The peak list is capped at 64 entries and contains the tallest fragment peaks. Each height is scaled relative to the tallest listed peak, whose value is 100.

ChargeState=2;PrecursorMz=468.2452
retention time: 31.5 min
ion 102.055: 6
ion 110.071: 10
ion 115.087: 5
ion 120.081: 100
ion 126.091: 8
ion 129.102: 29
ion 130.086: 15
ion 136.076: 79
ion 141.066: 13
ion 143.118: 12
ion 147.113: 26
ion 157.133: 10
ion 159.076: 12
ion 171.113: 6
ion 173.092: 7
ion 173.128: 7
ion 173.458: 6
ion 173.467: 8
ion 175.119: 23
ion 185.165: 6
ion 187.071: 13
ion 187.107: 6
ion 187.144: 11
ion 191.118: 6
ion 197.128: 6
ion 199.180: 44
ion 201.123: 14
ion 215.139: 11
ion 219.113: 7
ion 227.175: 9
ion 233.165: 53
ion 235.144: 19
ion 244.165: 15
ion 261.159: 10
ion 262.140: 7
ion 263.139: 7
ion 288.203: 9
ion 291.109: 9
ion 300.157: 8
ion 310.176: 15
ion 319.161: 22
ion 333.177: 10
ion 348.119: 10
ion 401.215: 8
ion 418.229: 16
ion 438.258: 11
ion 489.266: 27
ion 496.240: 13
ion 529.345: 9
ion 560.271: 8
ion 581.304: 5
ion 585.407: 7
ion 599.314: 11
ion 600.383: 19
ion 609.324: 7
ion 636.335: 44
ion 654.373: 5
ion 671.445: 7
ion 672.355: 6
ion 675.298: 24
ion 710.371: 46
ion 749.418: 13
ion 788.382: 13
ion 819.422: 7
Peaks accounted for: y1 +K (147.11), y2 +D (262.14), y3 +G (319.16), y4 +V (418.23), y5 +A (489.27), y6 +F (636.34), y7 +I (749.42), b2 +AD (187.07), b3 +I (300.16), y1-18 (129.10), y1-17 (130.09), b6-18 (599.31), a2 (159.08), imm. F (120.08)
What it could be:
1) ADIFAVGDK (likely, 80%)
2) ADLFVAGDK (long shot, 20%)
Measured neutral mass: 934.476 Da

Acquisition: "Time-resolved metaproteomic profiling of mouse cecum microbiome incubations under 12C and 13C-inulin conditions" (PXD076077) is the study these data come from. The sample was digested using trypsin. Fragmentation was carried out by HCD, with Orbitrap Fusion as the instrument.